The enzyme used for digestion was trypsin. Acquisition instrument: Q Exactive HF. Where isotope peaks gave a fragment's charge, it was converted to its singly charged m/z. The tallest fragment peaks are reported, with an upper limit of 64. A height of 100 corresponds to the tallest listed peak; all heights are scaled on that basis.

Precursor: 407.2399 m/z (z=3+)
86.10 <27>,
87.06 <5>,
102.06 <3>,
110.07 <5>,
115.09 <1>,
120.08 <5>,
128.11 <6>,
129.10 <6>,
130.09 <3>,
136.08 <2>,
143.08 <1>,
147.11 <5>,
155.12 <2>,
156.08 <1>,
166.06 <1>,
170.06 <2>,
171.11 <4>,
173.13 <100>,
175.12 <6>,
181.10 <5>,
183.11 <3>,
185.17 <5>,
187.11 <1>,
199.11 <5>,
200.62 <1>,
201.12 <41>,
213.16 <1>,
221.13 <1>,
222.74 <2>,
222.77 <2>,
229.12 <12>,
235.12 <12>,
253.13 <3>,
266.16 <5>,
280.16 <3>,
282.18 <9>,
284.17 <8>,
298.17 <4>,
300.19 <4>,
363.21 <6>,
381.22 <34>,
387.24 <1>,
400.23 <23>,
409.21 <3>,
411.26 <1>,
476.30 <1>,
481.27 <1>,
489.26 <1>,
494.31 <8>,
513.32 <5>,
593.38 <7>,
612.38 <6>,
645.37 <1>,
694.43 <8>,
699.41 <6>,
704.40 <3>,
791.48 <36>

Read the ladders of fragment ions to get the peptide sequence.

At charge 3+, a precursor m/z of 407.2399 gives a neutral mass of 1218.698 Da.

y series, C-terminal end first, starting from the mass of water plus a proton (19.018):
y1 147.11: +128.09 = K
y2 284.17: +137.06 = H
y3 381.22: +97.05 = P
y4 494.31: +113.09 = L/I
y5 593.38: +99.07 = V
y6 694.43: +101.05 = T
y7 791.48: +97.05 = P
From the last y ion to the intact peptide (MH+): 428.23 = a gap that this step does not resolve

Start at 1.007 (a proton) and follow the b series from the N-terminus:
b2 201.12: +200.11 = a gap that may be L/I + S, or T + V (this step gives no order)
b3 300.19: +99.07 = V

Joining the ladders at b 300.19 and y 791.48: 129.04 = E

What the steps support is <gap 200.11>VEPTVLPHK; they leave the rest open. Each L may be isoleucine.

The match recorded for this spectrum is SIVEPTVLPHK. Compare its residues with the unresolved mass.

- SI: calculated 200.116, observed 200.11
Whole peptide: calculated 1218.697 Da, measured 1218.698.

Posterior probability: 99%
What each peak is: 147.11 y1; 284.17 y2; 381.22 y3; 494.31 y4; 593.38 y5; 694.43 y6; 791.48 y7; 201.12 b2; 300.19 b3; 129.10 y1-H2O; 130.09 y1-NH3; 266.16 y2-H2O; 363.21 y3-H2O; 387.24 y7-H2O(2+); 183.11 b2-H2O; 282.18 b3-H2O; 173.13 a2; 171.11 int(PT-CO); 181.10 int(PT-H2O); 185.17 int(IV-CO); 199.11 int(PT); 213.16 int(IV); 229.12 int(VE); 235.12 int(PH); 280.16 int(PTV-H2O); 298.17 int(PTV); 411.26 int(PTVL); 645.37 int(PTVLPH); 86.10 L/I immonium; 102.06 E immonium; 110.07 H immonium